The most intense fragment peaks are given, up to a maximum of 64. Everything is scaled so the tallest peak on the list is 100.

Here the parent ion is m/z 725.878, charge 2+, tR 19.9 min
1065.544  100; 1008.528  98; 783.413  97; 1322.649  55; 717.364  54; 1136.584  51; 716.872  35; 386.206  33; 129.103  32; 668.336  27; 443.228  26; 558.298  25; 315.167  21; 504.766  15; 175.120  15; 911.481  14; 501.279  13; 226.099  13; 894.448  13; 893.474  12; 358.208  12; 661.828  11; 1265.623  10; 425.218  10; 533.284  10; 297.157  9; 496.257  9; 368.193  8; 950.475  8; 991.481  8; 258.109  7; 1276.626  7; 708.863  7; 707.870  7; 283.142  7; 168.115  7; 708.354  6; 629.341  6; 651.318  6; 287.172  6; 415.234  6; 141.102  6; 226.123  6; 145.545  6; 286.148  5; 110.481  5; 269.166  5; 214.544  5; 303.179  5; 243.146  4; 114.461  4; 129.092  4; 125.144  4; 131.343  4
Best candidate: KGEAGPQGPAGPTGAR
Estimated confidence: 99%
Mods: none
Formula: C60H99N21O21
Explained intensity: 87%
Bonds covered: 12 of 15
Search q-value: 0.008
Protein's organism: Pogona vitticeps
Peak annotations: 168.115 = b2-H2O; 175.120 = y1; 258.109 = int. GEA; 283.142 = int. GPQ; 286.148 = y3-NH3; 287.172 = a3; 297.157 = b3-H2O; 303.179 = y3; 315.167 = b3; 358.208 = a4; 368.193 = b4-H2O; 386.206 = b4; 415.234 = a5; 425.218 = b5-H2O; 443.228 = b5; 496.257 = y11-NH3^2+; 501.279 = y5; 504.766 = y11^2+; 533.284 = y12^2+; 558.298 = y6; 629.341 = y7; 651.318 = b7-NH3; 661.828 = y15^2+; 668.336 = b7; 716.872 = precursor-H2O^2+; 717.364 = precursor-NH3^2+; 783.413 = y9; 893.474 = y10-H2O; 894.448 = y10-NH3; 911.481 = y10; 950.475 = b11; 1008.528 = y11; 1065.544 = y12; 1136.584 = y13; 1265.623 = y14; 1276.626 = b15; 1322.649 = y15

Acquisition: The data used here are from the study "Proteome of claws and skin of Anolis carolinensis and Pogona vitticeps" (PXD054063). The study's record names Anolis carolinensis and Pogona vitticeps. Tissue lysed in urea/thiourea/CHAPSO/DTT at 70 °C, homogenized, reduced, alkylated, SP3 bead cleanup, trypsin/LysC digestion, SPE; nano-LC Ultimate 3000 with Orbitrap Exploris 480 and FAIMS. The enzyme used for digestion was trypsin. Instrument = Orbitrap Exploris 480; fragmentation = HCD.